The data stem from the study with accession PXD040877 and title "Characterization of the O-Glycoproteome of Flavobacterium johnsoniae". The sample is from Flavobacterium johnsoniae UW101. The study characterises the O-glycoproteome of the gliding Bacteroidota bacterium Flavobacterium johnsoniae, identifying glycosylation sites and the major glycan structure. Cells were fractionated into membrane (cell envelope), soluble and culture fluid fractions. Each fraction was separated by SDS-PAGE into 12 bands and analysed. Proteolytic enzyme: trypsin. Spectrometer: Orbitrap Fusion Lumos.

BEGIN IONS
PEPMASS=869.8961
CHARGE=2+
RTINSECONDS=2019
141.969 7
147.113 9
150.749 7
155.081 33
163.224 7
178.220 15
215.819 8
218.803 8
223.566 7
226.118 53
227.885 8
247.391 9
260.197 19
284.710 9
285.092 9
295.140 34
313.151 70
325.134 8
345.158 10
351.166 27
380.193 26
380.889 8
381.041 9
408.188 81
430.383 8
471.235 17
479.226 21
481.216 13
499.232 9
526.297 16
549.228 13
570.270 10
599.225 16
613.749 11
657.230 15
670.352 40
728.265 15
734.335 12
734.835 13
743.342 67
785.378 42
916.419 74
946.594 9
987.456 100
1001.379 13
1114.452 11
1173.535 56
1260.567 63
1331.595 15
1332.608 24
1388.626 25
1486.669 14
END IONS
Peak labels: y1 +K = 147.113, y2 +I = 260.197, y4 +HE = 526.297, y6 +SG = 670.352, y7 +D = 785.378, y8 +M = 916.419, y9 +A = 987.456, y10 +W = 1173.535, y11 +S = 1260.567, y12 +A = 1331.595, y13 +G = 1388.626, y14^2 +P = 743.342, b4 = 351.166, b5 +G = 408.188, b6 +A = 479.226, y14-NH3^2 = 734.835, b7-NH3 = 549.228, a2 = 155.081, a3 = 226.118, a5 = 380.193, int PGAS = 313.151, int ASW = 345.158, int PGASW = 499.232, int PGASWA = 570.270, y12 M+1 = 1332.608
Likeliest peptide: (pyro)-QAAPGASWAMDSGHEIK (prob. 99%)
Elemental formula: C75H111N21O25S | Calculated monoisotopic mass: 1737.7781 Da | Precursor error: -0.2 ppm | Intensity explained: 75% | Bonds covered: 12 of 16 | Stretches of unproven order: Q1-A3, S12-G13, H14-E15